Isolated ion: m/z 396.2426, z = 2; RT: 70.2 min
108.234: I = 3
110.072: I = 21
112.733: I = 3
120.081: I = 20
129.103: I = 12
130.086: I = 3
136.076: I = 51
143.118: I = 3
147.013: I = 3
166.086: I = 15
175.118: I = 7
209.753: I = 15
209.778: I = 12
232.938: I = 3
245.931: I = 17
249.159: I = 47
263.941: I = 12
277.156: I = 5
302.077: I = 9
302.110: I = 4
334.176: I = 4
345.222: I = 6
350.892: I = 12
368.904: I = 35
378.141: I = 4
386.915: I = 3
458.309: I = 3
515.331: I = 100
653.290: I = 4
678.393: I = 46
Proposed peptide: IYGLLGR, probability 0.99
Modifications: none
Formula: C37H62N10O9
Calculated monoisotopic mass: 790.4701 Da
Matched intensity: 56%
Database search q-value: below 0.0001
Measured neutral mass: 790.471 Da
Stretches of unproven order: L5-G6
Assigned peaks: y1 (175.118) | y3 (345.222) | y4 (458.309) | y5 (515.331) | y6 (678.393) | b2 (277.156) | b3 (334.176) | a2 (249.159) | immonium Y (136.076)

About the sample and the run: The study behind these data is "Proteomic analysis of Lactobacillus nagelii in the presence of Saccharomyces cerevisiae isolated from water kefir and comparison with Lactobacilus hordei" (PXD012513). Sample details: organism: Liquorilactobacillus hordei; strain: TMW 1.1822; material: whole culture cells; treatment: none (single culture); time: 10 hour; medium: water kefir medium. The enzyme used for digestion was trypsin. Instrument used: Q Exactive HF. Fragmentation used: HCD.